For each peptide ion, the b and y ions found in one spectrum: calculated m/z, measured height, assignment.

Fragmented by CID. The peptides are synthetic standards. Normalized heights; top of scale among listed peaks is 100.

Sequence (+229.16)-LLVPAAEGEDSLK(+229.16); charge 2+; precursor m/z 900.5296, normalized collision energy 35
[343.254, 16] b1
[376.276, 6] y1
[456.338, 35] b2
[489.360, 2] y2
[555.407, 48] b3
[576.392, 21] y3
[623.330, 1] y10(2+)
[691.419, 5] y4
[723.497, 3] b5
[794.534, 3] b6
[820.461, 1] y5
[877.483, 10] y6
[923.576, 5] b7
[1006.525, 4] y7
[1077.562, 5] y8
[1109.640, 3] b9
[1148.600, 3] y9
[1224.667, 14] b10
[1245.652, 100] y10
[1311.699, 2] b11
[1344.721, 11] y11
[1424.783, 3] b12
[1457.805, 8] y12

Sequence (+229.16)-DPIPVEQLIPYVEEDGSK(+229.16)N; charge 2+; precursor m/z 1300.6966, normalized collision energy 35
[442.250, 3] b2
[490.319, 1] y2
[555.334, 22] b3
[634.372, 20] y4
[635.312, 4] y9(2+)
[652.387, 2] b4
[749.399, 4] y5
[751.455, 8] b5
[860.951, 3] y13(2+)
[878.442, 5] y6
[880.498, 13] b6
[1007.484, 10] y7
[1008.556, 20] b7
[1106.553, 5] y8
[1121.640, 43] b8
[1234.724, 100] b9
[1269.616, 2] y9
[1331.777, 3] b10
[1366.669, 97] y10
[1479.753, 13] y11
[1494.841, 3] b11
[1592.837, 5] y12
[1593.909, 8] b12
[1720.896, 3] y13
[1722.952, 3] b13
[1849.938, 4] y14
[1851.994, 2] b14
[1967.021, 10] b15

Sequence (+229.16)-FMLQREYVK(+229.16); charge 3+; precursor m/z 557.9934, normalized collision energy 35
[188.642, 4] y1(2+)
[376.276, 100] y1
[377.239, 36] b1
[453.265, 61] b5(2+)
[462.279, 25] y5(2+)
[475.344, 61] y2
[508.279, 39] b2
[517.786, 29] b6(2+)
[526.309, 14] y6(2+)
[582.851, 14] y7(2+)
[599.318, 25] b7(2+)
[621.363, 46] b3
[638.407, 64] y3
[648.852, 71] b8(2+)
[749.422, 71] b4
[767.450, 57] y4

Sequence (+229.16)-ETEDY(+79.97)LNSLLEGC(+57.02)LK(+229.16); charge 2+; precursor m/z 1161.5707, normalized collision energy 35
[359.213, 10] b1
[376.276, 44] y1
[460.260, 33] b2
[489.360, 22] y2
[531.315, 3] y7(2+)
[574.831, 3] y8(2+)
[589.303, 13] b3
[649.390, 14] y3
[688.394, 7] y10(2+)
[704.330, 100] b4
[706.412, 86] y4
[835.455, 52] y5
[867.423, 10] y12(2+)
[931.944, 15] y13(2+)
[947.360, 44] b5
[948.539, 75] y6
[982.468, 7] y14(2+)
[1060.444, 37] b6
[1061.623, 70] y7
[1148.655, 22] y8
[1174.487, 23] b7
[1261.519, 16] b8
[1262.698, 38] y9
[1374.603, 10] b9
[1375.782, 29] y10
[1487.687, 40] b10
[1616.729, 42] b11
[1618.811, 56] y11
[1673.751, 6] b12
[1733.838, 14] y12
[1833.781, 6] b13
[1862.881, 8] y13
[1946.866, 20] b14
[1963.928, 7] y14

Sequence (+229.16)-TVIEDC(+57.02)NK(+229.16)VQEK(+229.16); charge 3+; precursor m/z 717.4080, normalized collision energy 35
[331.218, 17] b1
[376.276, 29] y1
[430.286, 21] b2
[505.318, 17] y2
[543.370, 17] b3
[633.377, 33] y3
[672.413, 26] b4
[709.889, 12] b8(2+)
[732.445, 24] y4
[759.424, 26] b9(2+)
[787.440, 100] b5
[823.453, 26] b10(2+)
[860.969, 29] y10(2+)
[887.974, 26] b11(2+)
[947.471, 5] b6
[1061.513, 5] b7
[1089.703, 2] y5
[1363.777, 2] y7

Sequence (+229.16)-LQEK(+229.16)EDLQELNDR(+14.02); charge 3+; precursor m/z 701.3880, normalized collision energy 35
[304.162, 2] y2
[343.254, 5] b1
[418.204, 1] y3
[471.313, 3] b2
[479.310, 4] b4(2+)
[531.289, 8] y4
[543.832, 7] b5(2+)
[600.355, 11] b3
[601.345, 100] b6(2+)
[657.887, 12] b7(2+)
[660.331, 7] y5
[721.916, 14] b8(2+)
[751.904, 5] y10(2+)
[786.438, 24] b9(2+)
[788.390, 4] y6
[816.426, 3] y11(2+)
[842.980, 9] b10(2+)
[880.455, 7] y12(2+)
[900.001, 11] b11(2+)
[901.474, 36] y7
[957.613, 57] b4
[1016.501, 3] y8
[1145.543, 2] y9
[1201.683, 1] b6
[1314.767, 1] b7

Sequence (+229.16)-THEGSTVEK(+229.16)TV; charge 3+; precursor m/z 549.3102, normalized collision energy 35
[219.134, 3] y2
[299.163, 6] b3(2+)
[327.674, 26] b4(2+)
[353.221, 3] y4(2+)
[371.190, 16] b5(2+)
[402.755, 6] y5(2+)
[421.714, 48] b6(2+)
[453.279, 13] y6(2+)
[468.277, 26] b2
[471.248, 74] b7(2+)
[496.795, 6] y7(2+)
[525.306, 16] y8(2+)
[535.769, 68] b8(2+)
[576.392, 45] y3
[589.827, 6] y9(2+)
[597.319, 6] b3
[654.341, 3] b4
[705.434, 100] y4
[714.398, 23] b9(2+)
[741.373, 10] b5
[804.503, 23] y5
[842.421, 6] b6
[905.551, 6] y6
[941.489, 6] b7

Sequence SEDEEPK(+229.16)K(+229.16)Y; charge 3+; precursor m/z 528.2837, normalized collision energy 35
[182.081, 2] y1
[217.082, 6] b2
[332.109, 4] b3
[448.802, 3] y3(2+)
[461.151, 6] b4
[497.328, 100] y4(2+)
[539.339, 4] y2
[561.850, 19] y5(2+)
[590.194, 13] b5
[626.371, 12] y6(2+)
[683.885, 65] y7(2+)
[701.385, 7] b8(2+)

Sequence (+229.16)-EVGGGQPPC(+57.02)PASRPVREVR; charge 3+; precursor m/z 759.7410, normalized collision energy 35
[274.187, 25] y2
[359.213, 42] b1
[403.230, 8] y3
[458.281, 33] b2
[515.303, 17] b3
[572.324, 17] b4
[583.841, 17] y10(2+)
[629.346, 17] b5
[658.399, 17] y5
[663.857, 8] y11(2+)
[712.383, 33] y12(2+)
[859.946, 8] b15(2+)
[881.960, 33] y16(2+)
[910.471, 58] y17(2+)
[911.553, 17] y7
[937.996, 92] b16(2+)
[951.510, 25] b8
[960.005, 100] y18(2+)
[1002.518, 92] b17(2+)
[1052.052, 25] b18(2+)

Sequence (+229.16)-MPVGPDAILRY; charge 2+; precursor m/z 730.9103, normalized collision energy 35
[338.182, 1] y2
[361.211, 47] b1
[451.266, 2] y3
[458.263, 2] b2
[550.809, 4] y10(2+)
[557.332, 11] b3
[564.350, 2] y4
[614.353, 8] b4
[635.388, 65] y5
[640.373, 15] b10(2+)
[826.433, 51] b6
[847.467, 4] y7
[897.470, 8] b7
[904.489, 11] y8
[1003.557, 3] y9
[1010.554, 8] b8
[1100.610, 100] y10
[1123.638, 4] b9

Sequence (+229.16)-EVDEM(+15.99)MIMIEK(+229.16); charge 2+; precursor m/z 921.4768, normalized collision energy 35
[359.213, 23] b1
[376.276, 33] y1
[458.281, 14] b2
[505.318, 30] y2
[573.308, 100] b3
[618.402, 26] y3
[702.351, 30] b4
[749.443, 50] y4
[849.386, 9] b5
[862.527, 20] y5
[980.427, 14] b6
[993.567, 18] y6
[1093.511, 21] b7
[1140.603, 9] y7
[1224.551, 16] b8
[1269.645, 32] y8
[1337.635, 14] b9
[1384.672, 10] y9
[1466.678, 14] b10
[1483.741, 7] y10